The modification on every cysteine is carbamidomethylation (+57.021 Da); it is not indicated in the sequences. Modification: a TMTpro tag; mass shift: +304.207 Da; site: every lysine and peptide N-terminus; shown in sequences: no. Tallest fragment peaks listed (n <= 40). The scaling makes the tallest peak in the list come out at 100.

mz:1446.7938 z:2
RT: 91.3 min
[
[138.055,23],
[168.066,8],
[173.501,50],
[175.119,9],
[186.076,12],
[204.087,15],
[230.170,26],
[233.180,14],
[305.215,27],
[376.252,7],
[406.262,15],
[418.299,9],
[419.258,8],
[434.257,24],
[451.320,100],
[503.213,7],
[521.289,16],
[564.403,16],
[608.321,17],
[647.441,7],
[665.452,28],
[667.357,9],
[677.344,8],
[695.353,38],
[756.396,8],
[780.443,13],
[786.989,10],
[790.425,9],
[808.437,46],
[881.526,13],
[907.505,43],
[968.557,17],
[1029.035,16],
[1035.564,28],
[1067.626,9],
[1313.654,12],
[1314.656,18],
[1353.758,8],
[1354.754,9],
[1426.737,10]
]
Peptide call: ESSSLVQYDLIGQTVSSETIK
Posterior probability: 99%
PTMs: only the fixed ones
Calculated monoisotopic mass: 2891.5625 Da
Bonds covered: 16 of 20
Taxon: Rattus norvegicus
Precursor neutral mass: 2891.573 Da
Order not fixed by the main ion series: Y8-D9, G12-T14, S17-E18
Fragment annotation: 451.320 is y1, 808.437 is b5, 907.505 is b6, 695.353 is b4, 1035.564 is b7, 665.452 is y3, 305.215 is intact tag, 434.257 is b1, 1314.656 is b9+i, 968.557 is y6, 608.321 is b3, 521.289 is b2, 564.403 is y2, 406.262 is a1, 881.526 is y5, 780.443 is a5, 1313.654 is b9, 1426.737 is b10, 1067.626 is y7, 1354.754 is y10+i, 790.425 is b5-H2O, 667.357 is a4, 1353.758 is y10, 677.344 is b4-H2O, 647.441 is y3-H2O

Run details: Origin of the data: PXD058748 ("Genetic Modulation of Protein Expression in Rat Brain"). The sample was sourced from Rattus norvegicus. Experimental condition: material: whole brain. Digestion was done with trypsin. MS instrument: Orbitrap Fusion | fragmentation: HCD.